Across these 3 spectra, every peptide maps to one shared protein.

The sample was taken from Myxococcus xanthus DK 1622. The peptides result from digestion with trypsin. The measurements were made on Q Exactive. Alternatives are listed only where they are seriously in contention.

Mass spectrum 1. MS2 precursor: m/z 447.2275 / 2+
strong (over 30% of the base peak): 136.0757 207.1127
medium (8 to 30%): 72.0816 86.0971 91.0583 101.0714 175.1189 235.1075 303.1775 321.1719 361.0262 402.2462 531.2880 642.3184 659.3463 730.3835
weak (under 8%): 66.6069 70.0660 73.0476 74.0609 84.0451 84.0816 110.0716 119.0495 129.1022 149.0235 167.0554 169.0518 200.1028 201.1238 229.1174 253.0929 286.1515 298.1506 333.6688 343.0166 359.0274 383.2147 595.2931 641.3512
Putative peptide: YAQEVQR - 99%
Peak labels:
y1+ +R: 175.12
y2+ +Q: 303.18
y3+ +V: 402.25
y4+ +E: 531.29
y5+ +Q: 659.35
y6+ +A: 730.38
b2+ +YA: 235.11
y2-NH3+: 286.15
y5-NH3+: 642.32
y5-H2O++: 321.17
a2+: 207.11
AQ internal: 200.10
EV-CO internal: 201.12
EV internal: 229.12
Imm-V: 72.08
Imm-E-H2O: 84.05
Imm-Q: 101.07
Imm-Y: 136.08

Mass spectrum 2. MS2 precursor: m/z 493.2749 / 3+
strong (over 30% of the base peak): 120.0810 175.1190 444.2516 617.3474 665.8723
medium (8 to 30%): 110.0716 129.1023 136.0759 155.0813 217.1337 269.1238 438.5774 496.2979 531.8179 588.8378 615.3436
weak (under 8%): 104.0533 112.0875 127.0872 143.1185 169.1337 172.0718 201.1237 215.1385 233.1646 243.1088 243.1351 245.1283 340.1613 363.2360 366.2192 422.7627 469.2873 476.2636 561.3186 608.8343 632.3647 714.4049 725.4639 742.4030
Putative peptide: FPGNAFLVAMVRR - 99%
Peak labels:
y1+ +R: 175.12
y5+: 632.36
y6++ +V: 366.22
y7++ +L: 422.76
y8++ +F: 496.30
y9++ +A: 531.82
y10++ +N: 588.84
y11++ +G: 617.35
y12++ +P: 665.87
y12+++: 444.25
b2+ +FP: 245.13
y5-NH3+: 615.34
y6-NH3+: 714.40
y11-NH3++: 608.83
a2+: 217.13
PG-CO internal: 127.09
PG internal: 155.08
GN internal: 172.07
GNA internal: 243.11
PGN internal: 269.12
PGNA internal: 340.16
Imm-M: 104.05
Imm-R-NH3: 112.09
Imm-F: 120.08

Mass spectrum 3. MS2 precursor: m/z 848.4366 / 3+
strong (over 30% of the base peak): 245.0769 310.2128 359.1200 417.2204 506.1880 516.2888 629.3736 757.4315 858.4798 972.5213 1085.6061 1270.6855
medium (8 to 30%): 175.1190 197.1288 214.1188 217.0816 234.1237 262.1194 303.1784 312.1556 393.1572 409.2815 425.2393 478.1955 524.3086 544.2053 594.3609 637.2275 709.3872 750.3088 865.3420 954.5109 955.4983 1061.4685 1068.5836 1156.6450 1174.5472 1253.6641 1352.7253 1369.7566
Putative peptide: DENFMLDPVLVNALNTQLVNQR - 99%
Peak labels:
y1+ +R: 175.12
y2+ +Q: 303.18
y3+ +N: 417.22
y4+ +V: 516.29
y5+ +L: 629.37
y6+ +Q: 757.43
y7+ +T: 858.48
y8+ +N: 972.52
y9+ +L: 1085.61
y10+ +A: 1156.65
y11+ +N: 1270.69
y12+ +V: 1369.76
b2+ +DE: 245.08
b3+ +N: 359.12
b4+ +F: 506.19
b5+ +M: 637.23
b6+ +L: 750.31
b7+ +D: 865.34
b9+ +PV: 1061.47
b10+ +L: 1174.55
y8-H2O+: 954.51
y8-NH3+: 955.50
y9-NH3+: 1068.58
y11-NH3+: 1253.66
y12-NH3+: 1352.73
a2+: 217.08
a4+: 478.20
PV internal: 197.13
VN internal: 214.12
NF-CO internal: 234.12
NF internal: 262.12
PVL internal: 310.21
DPV internal: 312.16
NFM internal: 393.16
PVLV internal: 409.28
LDPV internal: 425.24
PVLVNA internal: 594.36

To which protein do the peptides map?
Uncharacterized protein (MXAN_3053, Q1D7W2).

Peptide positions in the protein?
DENFMLDPVLVNALNTQLVNQR (115-136), FPGNAFLVAMVRR (137-149), YAQEVQR (203-209).

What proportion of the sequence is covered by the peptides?
42/381 residues (11%).